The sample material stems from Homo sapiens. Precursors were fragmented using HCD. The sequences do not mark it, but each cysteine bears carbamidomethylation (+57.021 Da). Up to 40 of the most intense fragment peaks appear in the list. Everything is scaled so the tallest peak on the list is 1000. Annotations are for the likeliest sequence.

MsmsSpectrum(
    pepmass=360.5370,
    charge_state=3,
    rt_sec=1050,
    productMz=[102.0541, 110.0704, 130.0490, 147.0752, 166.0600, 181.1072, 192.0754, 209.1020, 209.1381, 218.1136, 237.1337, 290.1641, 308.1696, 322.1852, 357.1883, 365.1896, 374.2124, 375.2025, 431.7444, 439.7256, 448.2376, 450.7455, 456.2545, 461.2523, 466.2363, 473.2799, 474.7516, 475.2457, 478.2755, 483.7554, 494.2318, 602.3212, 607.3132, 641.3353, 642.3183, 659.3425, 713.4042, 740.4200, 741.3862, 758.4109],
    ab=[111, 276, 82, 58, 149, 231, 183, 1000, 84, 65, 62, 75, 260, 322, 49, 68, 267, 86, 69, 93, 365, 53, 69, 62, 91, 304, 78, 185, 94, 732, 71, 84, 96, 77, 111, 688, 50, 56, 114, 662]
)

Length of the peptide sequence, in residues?
Peptide length = 10 residues.

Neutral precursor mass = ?
1078.589 Da, which is the difference m/z − 1.00728 multiplied by 3.

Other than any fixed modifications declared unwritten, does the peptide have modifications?
No modification to report.

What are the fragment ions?
immonium E (102.0541), immonium H (110.0704), y1-NH3 (130.0490), y1 (147.0752), internal-AH-CO (181.1072), internal-AH (209.1020), internal-HV-CO (209.1381), y2 (218.1136), internal-HV (237.1337), internal-AHV (308.1696), b3 (322.1852), y3-NH3 (357.1883), internal-AHVG (365.1896), y3 (374.2124), b8++ (431.7444), y8-NH3++ (439.7256), y8++ (448.2376), y4-NH3 (456.2545), y4 (473.2799), y9-H2O++ (474.7516), y9-NH3++ (475.2457), b5 (478.2755), y9++ (483.7554), y5 (602.3212), b6 (607.3132), y6-H2O (641.3353), y6-NH3 (642.3183), y6 (659.3425), y7-NH3 (741.3862), y7 (758.4109)

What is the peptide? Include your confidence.
LAHVGEVRAQ (prob. 99%)